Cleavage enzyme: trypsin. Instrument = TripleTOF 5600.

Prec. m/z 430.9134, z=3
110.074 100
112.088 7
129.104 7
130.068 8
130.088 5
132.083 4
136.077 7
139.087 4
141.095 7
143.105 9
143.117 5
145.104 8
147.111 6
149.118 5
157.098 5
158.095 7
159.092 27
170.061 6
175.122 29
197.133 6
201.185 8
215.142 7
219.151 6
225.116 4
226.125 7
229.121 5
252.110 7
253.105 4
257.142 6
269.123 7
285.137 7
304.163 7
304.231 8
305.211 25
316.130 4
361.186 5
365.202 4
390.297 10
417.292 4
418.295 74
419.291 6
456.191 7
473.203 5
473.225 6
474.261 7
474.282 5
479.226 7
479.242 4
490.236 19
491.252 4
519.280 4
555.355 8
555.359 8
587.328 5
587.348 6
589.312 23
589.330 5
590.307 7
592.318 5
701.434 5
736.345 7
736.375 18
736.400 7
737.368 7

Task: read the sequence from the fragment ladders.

Since the precursor at m/z 430.9134 has charge 3+, its neutral mass is 1289.718 Da.

Series: y; read from: C-terminus; start: water plus a proton (19.018):
y1 175.122: +156.104 = R
y2 304.163: +129.041 = E
y3 490.236: +186.073 = W
y4 589.312: +99.076 = V
y5 736.375: +147.063 = F
MH+ minus the last y ion: 554.35 = a gap consistent with H + L/I, after taking off the terminal +304.21

We read the b series from the N-terminus, starting from a proton (1.007):
b1 418.295: +417.288 = L/I with the terminal +304.21
b2 555.355: +137.060 = H

This spectrum was matched to (itraq8)-LHFVWER, which has a computed mass of 1289.719 Da. The ladders do not distinguish L from I.

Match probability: 99%
Fragment ions: 175.122 -> y(1); 304.163 -> y(2); 490.236 -> y(3); 589.312 -> y(4); 736.375 -> y(5); 418.295 -> b(1); 555.355 -> b(2); 158.095 -> y(1)-NH3; 390.297 -> a(1); 316.130 -> internal-WE; 110.074 -> immonium H; 112.088 -> immonium R-NH3; 159.092 -> immonium W; 305.211 -> tag ion